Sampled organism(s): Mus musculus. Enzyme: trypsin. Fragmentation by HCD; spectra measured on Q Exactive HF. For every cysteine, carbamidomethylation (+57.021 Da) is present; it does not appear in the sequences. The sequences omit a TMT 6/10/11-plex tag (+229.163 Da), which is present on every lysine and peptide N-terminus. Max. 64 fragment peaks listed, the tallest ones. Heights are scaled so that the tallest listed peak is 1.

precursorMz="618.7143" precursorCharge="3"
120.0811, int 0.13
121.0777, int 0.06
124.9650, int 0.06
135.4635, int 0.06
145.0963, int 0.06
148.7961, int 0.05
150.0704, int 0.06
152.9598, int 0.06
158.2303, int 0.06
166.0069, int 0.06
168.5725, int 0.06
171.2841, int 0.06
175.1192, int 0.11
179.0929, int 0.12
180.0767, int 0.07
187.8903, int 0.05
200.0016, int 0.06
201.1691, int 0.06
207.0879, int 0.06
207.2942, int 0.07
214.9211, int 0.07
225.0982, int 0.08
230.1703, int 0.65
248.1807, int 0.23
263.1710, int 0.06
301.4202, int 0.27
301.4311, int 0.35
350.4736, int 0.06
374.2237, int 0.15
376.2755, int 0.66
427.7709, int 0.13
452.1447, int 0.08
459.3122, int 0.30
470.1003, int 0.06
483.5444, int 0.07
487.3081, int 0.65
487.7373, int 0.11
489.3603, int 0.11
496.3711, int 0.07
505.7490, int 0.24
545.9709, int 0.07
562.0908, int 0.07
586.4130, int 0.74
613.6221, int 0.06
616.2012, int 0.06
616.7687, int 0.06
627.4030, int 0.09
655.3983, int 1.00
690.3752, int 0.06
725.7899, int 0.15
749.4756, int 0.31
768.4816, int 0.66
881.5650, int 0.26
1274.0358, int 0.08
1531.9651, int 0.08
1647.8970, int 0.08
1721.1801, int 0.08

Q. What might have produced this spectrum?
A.
- SGLPALLHSYPLK - 0.99

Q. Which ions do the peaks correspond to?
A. [(655.3983, "b(5)+"), (586.4130, "y(3)+"), (376.2755, "y(1)+"), (768.4816, "b(6)+"), (230.1703, "tag ion"), (487.3081, "b(3)+"), (749.4756, "y(4)+"), (459.3122, "a(3)+"), (881.5650, "b(7)+"), (374.2237, "b(2)+"), (489.3603, "y(2)+"), (627.4030, "a(5)+"), (225.0982, "internal HS"), (207.0879, "internal HS-H2O")]